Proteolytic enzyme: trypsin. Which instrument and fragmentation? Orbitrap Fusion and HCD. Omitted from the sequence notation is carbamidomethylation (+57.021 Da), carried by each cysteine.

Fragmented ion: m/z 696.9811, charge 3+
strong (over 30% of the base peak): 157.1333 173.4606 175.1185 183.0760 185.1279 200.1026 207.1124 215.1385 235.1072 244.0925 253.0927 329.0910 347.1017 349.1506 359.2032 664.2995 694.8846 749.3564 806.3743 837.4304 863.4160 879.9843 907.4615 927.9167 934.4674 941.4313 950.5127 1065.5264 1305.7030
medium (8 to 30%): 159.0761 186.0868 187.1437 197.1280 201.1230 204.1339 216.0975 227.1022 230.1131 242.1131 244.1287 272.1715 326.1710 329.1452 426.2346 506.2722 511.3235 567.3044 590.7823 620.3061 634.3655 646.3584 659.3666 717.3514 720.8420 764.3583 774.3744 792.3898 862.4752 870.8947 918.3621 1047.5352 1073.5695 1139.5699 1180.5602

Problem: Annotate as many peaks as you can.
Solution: y1 = 175.12, a2 = 207.11, b2 = 235.11, y2 = 272.17, b3 = 349.15, y3 = 359.20, y4 = 506.27, y11(2+) = 590.78, y5 = 634.37, y12(2+) = 664.30, y14-CH4SO(2+) = 717.35, y13(2+) = 720.84, y14(2+) = 749.36, y15-CH4SO(2+) = 774.37, y15(2+) = 806.37, y16(2+) = 870.89, y8 = 907.46, y17(2+) = 927.92, y10 = 1065.53, y11 = 1180.56

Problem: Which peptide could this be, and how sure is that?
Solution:
* YANENGLM(ox)DGTSADKFSPR	99%

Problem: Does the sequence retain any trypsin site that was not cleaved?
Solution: The number of missed sites is 1: after K15.

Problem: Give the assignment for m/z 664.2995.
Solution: m/z 664.2995, ion y12(2+), the last 12 residues (MDGTSADKFSPR), charge 2+.

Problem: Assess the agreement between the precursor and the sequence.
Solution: Since the calculated m/z is 696.9812, the error works out to -0.2 ppm.

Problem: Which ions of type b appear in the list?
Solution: b2 and b3.